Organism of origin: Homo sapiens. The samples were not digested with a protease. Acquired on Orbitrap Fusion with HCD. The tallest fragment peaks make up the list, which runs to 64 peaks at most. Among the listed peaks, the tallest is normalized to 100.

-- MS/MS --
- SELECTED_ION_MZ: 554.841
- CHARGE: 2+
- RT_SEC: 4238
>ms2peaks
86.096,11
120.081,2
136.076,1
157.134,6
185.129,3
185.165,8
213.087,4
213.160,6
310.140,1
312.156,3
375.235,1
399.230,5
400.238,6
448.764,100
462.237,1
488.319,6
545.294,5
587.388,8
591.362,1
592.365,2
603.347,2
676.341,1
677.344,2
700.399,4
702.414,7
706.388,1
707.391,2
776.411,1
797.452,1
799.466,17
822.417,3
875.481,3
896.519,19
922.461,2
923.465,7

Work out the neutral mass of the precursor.
1107.667 Da, the result of (m/z minus 1.00728) times 2.

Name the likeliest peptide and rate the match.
{"VLPPDVLTRV": "99%"}

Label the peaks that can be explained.
* 86.10 = imm(L/I)
* 185.17 = a2
* 213.09 = internal PD
* 213.16 = b2
* 310.14 = internal PPD
* 312.16 = internal PDV
* 375.24 = y3
* 400.24 = y7^2
* 448.76 = y8^2
* 488.32 = y4
* 587.39 = y5
* 603.35 = b6-18
* 702.41 = y6
* 799.47 = y7
* 896.52 = y8

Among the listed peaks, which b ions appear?
b2.